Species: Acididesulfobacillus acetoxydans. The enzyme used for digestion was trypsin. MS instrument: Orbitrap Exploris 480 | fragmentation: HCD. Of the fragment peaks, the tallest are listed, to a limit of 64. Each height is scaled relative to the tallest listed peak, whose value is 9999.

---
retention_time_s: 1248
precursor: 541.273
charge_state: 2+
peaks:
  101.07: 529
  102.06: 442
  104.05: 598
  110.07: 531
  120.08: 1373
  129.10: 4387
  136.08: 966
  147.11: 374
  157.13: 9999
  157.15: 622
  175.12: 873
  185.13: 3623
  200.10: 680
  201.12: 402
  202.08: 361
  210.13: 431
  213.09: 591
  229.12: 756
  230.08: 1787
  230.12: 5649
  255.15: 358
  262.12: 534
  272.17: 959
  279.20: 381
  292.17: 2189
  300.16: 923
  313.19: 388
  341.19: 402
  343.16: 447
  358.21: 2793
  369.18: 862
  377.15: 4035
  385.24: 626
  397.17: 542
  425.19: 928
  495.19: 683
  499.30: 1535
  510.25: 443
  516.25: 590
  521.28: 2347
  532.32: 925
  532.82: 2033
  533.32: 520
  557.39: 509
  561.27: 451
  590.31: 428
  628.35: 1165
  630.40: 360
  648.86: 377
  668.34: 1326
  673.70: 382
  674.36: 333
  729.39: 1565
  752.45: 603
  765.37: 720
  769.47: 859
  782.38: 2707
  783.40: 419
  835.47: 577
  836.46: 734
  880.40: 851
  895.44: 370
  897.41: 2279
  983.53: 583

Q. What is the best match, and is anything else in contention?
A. ALDNFYKPN (confidence 99%)

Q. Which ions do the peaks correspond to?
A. 230.12 = y2 | 358.21 = y3 | 521.28 = y4 | 668.34 = y5 | 782.38 = y6 | 897.41 = y7 | 185.13 = b2 | 300.16 = b3 | 561.27 = b5 | 213.09 = y2-NH3 | 341.19 = y3-NH3 | 765.37 = y6-NH3 | 880.40 = y7-NH3 | 397.17 = b4-NH3 | 157.13 = a2 | 201.12 = int. LD-CO | 202.08 = int. DN-CO | 229.12 = int. LD | 230.08 = int. DN | 262.12 = int. NF | 292.17 = int. YK | 343.16 = int. LDN | 377.15 = int. DNF | 425.19 = int. NFY | 120.08 = immonium F | 136.08 = immonium Y
Another precursor seems to contribute: GMAHITGGGLTENIPR/3 at m/z 541.95, with 175.12 = y1 | 272.17 = y2 | 499.30 = y4 | 510.25 = b5 | 628.35 = y5 | 729.39 = y6